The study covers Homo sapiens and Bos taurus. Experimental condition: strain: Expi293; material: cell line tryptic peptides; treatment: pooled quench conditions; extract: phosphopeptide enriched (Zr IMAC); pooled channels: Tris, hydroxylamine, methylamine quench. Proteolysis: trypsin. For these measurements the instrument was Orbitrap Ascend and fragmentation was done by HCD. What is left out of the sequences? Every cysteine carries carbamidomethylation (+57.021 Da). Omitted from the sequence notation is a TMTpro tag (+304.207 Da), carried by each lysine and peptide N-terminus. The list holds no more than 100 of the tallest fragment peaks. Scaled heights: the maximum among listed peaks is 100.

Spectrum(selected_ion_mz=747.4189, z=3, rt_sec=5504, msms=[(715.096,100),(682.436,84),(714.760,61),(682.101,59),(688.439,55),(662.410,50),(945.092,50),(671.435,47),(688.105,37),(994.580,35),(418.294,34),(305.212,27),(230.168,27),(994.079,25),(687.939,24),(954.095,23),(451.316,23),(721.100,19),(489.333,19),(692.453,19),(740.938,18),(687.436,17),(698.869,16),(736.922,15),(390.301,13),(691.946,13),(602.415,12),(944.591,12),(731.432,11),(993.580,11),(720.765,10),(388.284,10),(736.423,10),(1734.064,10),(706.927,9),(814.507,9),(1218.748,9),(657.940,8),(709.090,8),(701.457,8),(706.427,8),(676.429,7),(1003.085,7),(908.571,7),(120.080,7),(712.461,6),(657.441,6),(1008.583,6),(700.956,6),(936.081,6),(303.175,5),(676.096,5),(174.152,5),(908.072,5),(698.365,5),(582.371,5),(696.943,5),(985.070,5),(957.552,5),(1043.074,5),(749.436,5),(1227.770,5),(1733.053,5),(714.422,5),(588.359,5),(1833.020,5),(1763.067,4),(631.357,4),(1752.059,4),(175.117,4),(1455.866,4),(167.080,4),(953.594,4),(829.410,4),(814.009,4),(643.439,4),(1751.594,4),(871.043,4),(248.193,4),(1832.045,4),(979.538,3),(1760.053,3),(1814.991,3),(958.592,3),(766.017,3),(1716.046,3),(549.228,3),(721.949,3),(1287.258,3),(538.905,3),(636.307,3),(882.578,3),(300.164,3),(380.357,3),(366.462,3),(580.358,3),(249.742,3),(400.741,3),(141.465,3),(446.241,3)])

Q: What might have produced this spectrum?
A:
1. IAIS[Phospho]PLKS[Phospho]PNK (prob. 0.99)

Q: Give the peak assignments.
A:
305.21 → whole tag
390.30 → a1
418.29 → b1
451.32 → y1
489.33 → b2
582.37 → y5-98(2+)
602.42 → b3
631.36 → y5(2+)
643.44 → int PLK
657.44 → b7-98(2+)
657.94 → b7-98(2+) iso1
662.41 → y3
671.44 → b4-98
687.44 → y7-98(2+)
687.94 → y7-98(2+) iso1
706.43 → b7(2+)
706.93 → b7(2+) iso1
714.76 → precursor-98(3+)
715.10 → precursor-98(3+) iso1
731.43 → y4-98
736.42 → y7(2+)
736.92 → y7(2+) iso1
740.94 → b8-98(2+)
829.41 → y4
979.54 → b6

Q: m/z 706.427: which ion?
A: The ion observed at m/z 706.427 is b7(2+). It represents the first 7 residues (IAISPLK), charge 2+.